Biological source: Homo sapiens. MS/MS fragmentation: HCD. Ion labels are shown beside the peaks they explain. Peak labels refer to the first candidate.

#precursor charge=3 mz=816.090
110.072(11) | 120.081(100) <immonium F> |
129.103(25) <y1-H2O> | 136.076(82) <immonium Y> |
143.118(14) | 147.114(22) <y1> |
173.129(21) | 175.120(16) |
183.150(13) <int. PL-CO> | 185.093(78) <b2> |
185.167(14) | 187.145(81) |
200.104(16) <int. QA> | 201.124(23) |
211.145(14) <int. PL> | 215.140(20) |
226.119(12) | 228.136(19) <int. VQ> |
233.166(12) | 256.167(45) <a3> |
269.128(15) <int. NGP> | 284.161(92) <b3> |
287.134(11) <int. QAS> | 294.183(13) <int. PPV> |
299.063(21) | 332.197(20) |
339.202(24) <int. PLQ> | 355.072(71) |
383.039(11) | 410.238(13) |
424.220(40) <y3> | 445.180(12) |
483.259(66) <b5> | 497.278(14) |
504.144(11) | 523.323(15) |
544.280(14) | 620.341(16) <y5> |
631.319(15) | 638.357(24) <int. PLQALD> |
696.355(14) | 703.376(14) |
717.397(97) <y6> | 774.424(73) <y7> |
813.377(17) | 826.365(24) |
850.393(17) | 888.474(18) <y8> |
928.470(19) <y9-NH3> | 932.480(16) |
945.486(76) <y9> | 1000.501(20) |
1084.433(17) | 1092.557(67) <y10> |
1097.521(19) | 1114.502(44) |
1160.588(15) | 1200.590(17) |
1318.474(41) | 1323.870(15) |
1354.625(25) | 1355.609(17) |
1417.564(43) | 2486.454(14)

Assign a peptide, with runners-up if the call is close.
[Acetyl]-AAVQASPLQALDFFGNGPPVNYK - near certain, 99%

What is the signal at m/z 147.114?
m/z 147.114 is labelled y1, which refers to the last residue (K), charge 1+.

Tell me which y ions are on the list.
y1, y3, y5, y6, y7, y8, y9 and y10.

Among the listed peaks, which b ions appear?
b2, b3 and b5.